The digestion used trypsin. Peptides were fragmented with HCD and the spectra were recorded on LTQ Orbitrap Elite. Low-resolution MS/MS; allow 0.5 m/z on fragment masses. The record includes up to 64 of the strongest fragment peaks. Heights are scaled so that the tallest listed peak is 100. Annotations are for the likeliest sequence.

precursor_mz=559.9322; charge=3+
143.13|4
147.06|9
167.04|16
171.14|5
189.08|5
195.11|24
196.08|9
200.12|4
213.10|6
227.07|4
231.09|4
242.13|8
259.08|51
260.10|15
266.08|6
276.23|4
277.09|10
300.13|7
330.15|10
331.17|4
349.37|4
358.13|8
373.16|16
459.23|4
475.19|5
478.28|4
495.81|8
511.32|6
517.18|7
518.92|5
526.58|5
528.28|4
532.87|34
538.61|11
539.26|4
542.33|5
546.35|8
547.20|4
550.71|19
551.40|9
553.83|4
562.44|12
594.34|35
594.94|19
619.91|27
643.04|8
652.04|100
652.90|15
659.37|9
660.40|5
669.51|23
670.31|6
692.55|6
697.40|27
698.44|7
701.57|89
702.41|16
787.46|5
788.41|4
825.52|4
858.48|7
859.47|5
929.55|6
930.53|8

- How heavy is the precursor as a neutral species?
  Result 1676.775 Da; calc: (m/z − 1.00728) × 3.

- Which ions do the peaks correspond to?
  147.06 -> y1 +K, 276.23 -> y2 +E, 373.16 -> y3 +P, 697.40 -> y6 +PLN, 825.52 -> y7 +K, 550.71 -> y10^2 +GM[Oxidation]A, 594.34 -> y11^2 +S, 652.04 -> y12^2 +D, 701.57 -> y13^2 +V, 277.09 -> b2 +EM[Oxidation], 358.13 -> b3-H2O, 259.08 -> b2-H2O or y2-NH3, 698.44 -> y6 13C

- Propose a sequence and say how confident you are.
  EM[Oxidation]VDSGM[Oxidation]AKPLNPEK
Posterior probability: 0.99

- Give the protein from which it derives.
  Phosphoenolpyruvate carboxykinase [GTP] (pckG, B8I519, Ruminiclostridium cellulolyticum), residues 39 to 53.

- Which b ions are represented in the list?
  b2.

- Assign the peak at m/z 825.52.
  m/z 825.52 is assigned as y7, that is, the last 7 residues (KPLNPEK), charge 1+.